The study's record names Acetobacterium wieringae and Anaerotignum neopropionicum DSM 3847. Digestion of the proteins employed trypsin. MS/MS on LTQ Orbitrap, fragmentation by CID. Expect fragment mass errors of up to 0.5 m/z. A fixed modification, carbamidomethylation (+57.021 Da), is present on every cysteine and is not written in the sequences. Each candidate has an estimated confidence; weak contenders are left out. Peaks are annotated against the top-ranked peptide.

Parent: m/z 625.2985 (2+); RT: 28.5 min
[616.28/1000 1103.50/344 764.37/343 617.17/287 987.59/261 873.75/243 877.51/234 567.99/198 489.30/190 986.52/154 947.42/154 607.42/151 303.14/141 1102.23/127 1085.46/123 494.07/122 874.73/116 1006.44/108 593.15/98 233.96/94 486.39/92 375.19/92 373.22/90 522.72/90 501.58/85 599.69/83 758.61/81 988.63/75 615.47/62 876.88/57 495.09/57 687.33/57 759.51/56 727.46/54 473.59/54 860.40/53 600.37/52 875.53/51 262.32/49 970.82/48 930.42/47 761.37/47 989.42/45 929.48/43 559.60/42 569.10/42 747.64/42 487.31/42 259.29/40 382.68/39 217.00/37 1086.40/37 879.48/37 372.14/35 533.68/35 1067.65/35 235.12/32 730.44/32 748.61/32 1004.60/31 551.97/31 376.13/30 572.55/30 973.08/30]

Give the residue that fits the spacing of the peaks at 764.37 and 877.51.
A gap of 113.14 fits leucine or isoleucine (L/I), residue mass 113.08.

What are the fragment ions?
- precursor-H2O^2+, 616.28
- b10, 1103.50
- y6, 764.37
- y7, 877.51
- y4, 489.30
- b9-H2O, 986.52
- b8, 947.42
- y3, 303.14
- b10-H2O, 1085.46
- y8, 1006.44
- b5, 486.39
- b4, 373.22
- y7-NH3, 860.40
- y5-NH3, 600.37
- b8-NH3, 930.42
- b7, 761.37
- b8-H2O, 929.48
- y6^2+, 382.68
- b9, 1004.60

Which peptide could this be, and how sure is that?
GGEELM(+15.99)QWGVK
ID confidence: 99%

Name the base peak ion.
At m/z 616.28 the ion is precursor-H2O^2+, which denotes the whole peptide after loss of water.

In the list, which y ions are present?
y3, y4, y6, y7 and y8.